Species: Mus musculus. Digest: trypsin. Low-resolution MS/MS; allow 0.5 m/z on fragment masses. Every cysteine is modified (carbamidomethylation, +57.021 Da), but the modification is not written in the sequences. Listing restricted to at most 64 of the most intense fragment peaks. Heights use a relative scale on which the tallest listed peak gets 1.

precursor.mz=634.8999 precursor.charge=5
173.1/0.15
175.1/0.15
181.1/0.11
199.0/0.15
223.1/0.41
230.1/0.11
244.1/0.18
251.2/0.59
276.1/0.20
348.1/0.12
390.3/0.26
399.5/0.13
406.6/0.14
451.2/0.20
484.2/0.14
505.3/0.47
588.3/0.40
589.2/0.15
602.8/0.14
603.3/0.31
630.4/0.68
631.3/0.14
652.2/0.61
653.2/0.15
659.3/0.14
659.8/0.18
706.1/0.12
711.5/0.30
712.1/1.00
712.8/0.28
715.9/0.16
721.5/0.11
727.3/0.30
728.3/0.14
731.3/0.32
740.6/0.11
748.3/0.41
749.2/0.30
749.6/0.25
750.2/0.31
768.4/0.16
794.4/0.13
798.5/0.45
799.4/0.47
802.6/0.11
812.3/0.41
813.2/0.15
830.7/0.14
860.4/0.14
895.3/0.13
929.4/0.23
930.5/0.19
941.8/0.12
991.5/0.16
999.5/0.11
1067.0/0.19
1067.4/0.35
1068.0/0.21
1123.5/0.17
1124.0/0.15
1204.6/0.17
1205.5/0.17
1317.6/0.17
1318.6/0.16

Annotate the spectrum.
175.1 (y1+), 223.1 (a2+), 251.2 (b2+), 276.1 (y2+), 451.2 (b4+), 505.3 (y4+), 652.2 (y5+), 653.2 (y5+ M+1), 715.9 (y17+++), 721.5 (b13++), 727.3 (b6+), 728.3 (b6+ M+1), 748.3 (y18+++), 749.6 (b19+++), 798.5 (b7+), 799.4 (b14++), 812.3 (y6+), 813.2 (y6+ M+1), 929.4 (b8+), 1067.4 (b18++), 1123.5 (b19++)

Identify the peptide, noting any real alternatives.
HLTVFEAMPTKADRDQYELLCM[+15.9949]DNTR
Estimated confidence: very high
Runners-up: n/a